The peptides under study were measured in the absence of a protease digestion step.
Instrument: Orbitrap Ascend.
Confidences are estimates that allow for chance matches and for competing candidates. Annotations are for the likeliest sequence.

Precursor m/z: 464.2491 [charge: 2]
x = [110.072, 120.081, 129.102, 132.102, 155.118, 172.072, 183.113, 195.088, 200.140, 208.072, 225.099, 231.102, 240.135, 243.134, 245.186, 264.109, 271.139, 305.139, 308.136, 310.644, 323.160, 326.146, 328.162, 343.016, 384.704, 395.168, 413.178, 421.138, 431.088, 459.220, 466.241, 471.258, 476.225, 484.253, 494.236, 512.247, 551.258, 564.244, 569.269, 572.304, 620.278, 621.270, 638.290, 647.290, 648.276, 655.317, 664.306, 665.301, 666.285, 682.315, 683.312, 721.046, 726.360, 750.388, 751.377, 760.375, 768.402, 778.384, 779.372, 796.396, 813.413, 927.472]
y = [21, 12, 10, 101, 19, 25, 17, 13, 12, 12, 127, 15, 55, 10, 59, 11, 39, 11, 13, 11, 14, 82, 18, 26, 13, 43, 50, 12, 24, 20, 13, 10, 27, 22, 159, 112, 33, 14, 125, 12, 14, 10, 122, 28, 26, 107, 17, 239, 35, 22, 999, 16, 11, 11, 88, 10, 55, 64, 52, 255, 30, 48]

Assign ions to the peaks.
683.312 b_7, 796.396 b_8, 665.301 b_7-18, 494.236 b_5-18, 225.099 b_2, 569.269 b_6, 512.247 b_5, 655.317 a_7, 132.102 y_1, 326.146 b_3, 778.384 b_8-18, 245.186 y_2, 768.402 a_8, 779.372 b_8-17, 413.178 b_4, 395.168 b_4-18, 271.139 int(VGN), 666.285 b_7-17, 551.258 b_6-18, 172.072 int(GN), 484.253 a_5, 110.072 Imm-H, 308.136 b_3-18

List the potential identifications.
SHTSVGNIL - 0.99

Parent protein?
Glucose-6-phosphate exchanger SLC37A1 (SLC37A1, P57057), residues 198 to 206 (not unique: other genes encoding it, 1).

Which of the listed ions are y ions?
y1 and y2.